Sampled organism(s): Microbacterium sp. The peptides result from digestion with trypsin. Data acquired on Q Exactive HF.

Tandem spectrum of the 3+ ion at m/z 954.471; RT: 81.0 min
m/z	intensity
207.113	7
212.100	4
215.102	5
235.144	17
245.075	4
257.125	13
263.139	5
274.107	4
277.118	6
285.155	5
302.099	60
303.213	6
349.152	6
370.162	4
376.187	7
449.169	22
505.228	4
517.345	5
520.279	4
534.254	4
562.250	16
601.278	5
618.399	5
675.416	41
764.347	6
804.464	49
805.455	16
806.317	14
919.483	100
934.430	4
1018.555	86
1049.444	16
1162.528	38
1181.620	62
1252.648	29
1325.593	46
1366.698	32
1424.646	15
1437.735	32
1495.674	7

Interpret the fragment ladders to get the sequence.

At charge 3+, a precursor m/z of 954.471 gives a neutral mass of 2860.391 Da.

Reading the y ions from the C-terminus, with water plus a proton (19.018) as the start:
y2 303.213: +284.195 = a gap consistent with K + R
y4 517.345: +214.132 = a gap consistent with L/I + T
y5 618.399: +101.054 = T
y6 675.416: +57.017 = G
y7 804.464: +129.048 = E
y8 919.483: +115.019 = D
y9 1018.555: +99.072 = V
y10 1181.620: +163.065 = Y
y11 1252.648: +71.028 = A
y12 1366.698: +114.050 = N
y13 1437.735: +71.037 = A
Last y -> MH+ (whole peptide): 1423.66 = an unread stretch

The b-ion series, read from the N-terminus, with a start of 1.007 (one proton):
b ion 302.099: +301.092 = a gap consistent with D + W
b ion 449.169: +147.070 = F
b ion 562.250: +113.081 = L/I
b ion 806.317: +244.067 = a gap consistent with D + E
b ion 934.430: +128.113 = K
b ion 1049.444: +115.014 = D
b ion 1162.528: +113.084 = L/I
b ion 1325.593: +163.065 = Y
b ion 1424.646: +99.053 = V
b ion 1495.674: +71.028 = A

So far the sequence reads <gap 301.092>FL<gap 244.067>KDLYVANAYVDEGT<gap 214.132><gap 284.195>, with masses in place of the unread parts. L stands for leucine or isoleucine, which have the same mass.

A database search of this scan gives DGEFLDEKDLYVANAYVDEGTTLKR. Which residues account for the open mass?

Gap 301.092 -> DGE (301.091)
Gap 244.067 -> DE (244.070)
Gap 214.132 -> TL (214.132)
Gap 284.195 -> KR (284.196)
The whole peptide comes to 2860.377 Da, against 2860.391 measured.

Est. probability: 0.99
Matched peaks: 303.213 -> y2, 517.345 -> y4, 618.399 -> y5, 675.416 -> y6, 804.464 -> y7, 919.483 -> y8, 1018.555 -> y9, 1181.620 -> y10, 1252.648 -> y11, 1366.698 -> y12, 1437.735 -> y13, 302.099 -> b3, 449.169 -> b4, 562.250 -> b5, 806.317 -> b7, 934.430 -> b8, 1049.444 -> b9, 1162.528 -> b10, 1325.593 -> b11, 1424.646 -> b12, 1495.674 -> b13, 274.107 -> a3, 534.254 -> a5, 215.102 -> int. VD, 235.144 -> int. YV-CO, 245.075 -> int. DE, 257.125 -> int. ANA, 263.139 -> int. YV, 277.118 -> int. EF, 285.155 -> int. VAN, 349.152 -> int. NAY, 376.187 -> int. FLD, 505.228 -> int. EFLD, 520.279 -> int. KDLY